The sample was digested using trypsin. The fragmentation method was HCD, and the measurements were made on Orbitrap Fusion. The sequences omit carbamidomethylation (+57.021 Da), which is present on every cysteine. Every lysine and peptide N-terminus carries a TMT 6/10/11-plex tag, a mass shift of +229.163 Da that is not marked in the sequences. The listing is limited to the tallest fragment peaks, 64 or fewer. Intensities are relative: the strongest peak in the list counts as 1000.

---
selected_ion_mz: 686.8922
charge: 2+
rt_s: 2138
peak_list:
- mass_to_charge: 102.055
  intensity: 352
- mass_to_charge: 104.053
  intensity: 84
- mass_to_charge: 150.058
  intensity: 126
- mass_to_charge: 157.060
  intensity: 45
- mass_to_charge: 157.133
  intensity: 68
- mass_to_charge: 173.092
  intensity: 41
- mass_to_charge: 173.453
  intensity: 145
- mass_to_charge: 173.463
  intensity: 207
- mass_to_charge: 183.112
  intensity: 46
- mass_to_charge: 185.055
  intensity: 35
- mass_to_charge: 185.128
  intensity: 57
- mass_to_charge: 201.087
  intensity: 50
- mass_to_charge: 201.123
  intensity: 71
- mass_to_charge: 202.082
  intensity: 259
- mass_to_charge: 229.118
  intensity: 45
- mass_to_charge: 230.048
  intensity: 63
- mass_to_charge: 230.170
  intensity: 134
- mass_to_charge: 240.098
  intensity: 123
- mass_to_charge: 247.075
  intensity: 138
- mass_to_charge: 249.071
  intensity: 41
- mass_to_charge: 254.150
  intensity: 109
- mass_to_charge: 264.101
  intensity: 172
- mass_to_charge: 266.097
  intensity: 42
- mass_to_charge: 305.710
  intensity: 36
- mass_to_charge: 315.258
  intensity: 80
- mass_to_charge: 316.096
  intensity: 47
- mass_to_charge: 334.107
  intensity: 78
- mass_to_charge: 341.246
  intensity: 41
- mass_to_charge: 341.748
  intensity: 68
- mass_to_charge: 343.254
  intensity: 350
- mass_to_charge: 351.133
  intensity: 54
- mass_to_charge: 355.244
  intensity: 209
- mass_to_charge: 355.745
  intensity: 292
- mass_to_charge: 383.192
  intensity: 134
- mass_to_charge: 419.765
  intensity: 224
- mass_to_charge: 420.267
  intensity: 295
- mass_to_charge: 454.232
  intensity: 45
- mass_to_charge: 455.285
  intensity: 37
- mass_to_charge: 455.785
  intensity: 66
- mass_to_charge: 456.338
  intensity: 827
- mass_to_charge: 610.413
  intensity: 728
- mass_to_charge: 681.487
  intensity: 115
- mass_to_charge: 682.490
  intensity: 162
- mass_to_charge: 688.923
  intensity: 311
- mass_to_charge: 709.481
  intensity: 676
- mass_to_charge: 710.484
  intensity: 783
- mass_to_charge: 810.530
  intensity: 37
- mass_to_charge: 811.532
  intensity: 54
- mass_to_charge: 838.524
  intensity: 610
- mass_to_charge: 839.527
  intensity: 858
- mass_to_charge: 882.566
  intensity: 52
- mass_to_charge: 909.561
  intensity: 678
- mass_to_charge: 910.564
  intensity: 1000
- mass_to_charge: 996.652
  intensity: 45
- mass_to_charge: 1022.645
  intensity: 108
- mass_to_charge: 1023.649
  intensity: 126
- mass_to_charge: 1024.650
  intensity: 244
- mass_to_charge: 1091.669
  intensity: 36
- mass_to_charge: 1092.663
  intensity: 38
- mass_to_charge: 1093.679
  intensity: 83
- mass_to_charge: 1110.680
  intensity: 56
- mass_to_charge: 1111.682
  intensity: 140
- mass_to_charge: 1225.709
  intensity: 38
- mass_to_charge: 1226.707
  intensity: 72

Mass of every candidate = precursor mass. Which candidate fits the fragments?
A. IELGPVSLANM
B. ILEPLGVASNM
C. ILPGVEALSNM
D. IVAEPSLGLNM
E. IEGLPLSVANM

C.

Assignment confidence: firm, 99%
Fragment assignments: b2 (456.338), b4 (610.413), b7 (909.561), b5 (709.481), b6 (838.524), immonium E (102.055), b1 (343.254), y2 (264.101), y2-17 (247.075), int. PGVE (383.192), cleaved tag (230.170), b8 iso1 (1023.649), y1 (150.058), a5 (681.487), int. PGV (254.150), b8 (1022.645), immonium M (104.053), a1 (315.258), y3-17 (334.107), y3 (351.133), int. PGVEA (454.232), b9-18 iso1 (1092.663), a6 (810.530), b9-18 (1091.669)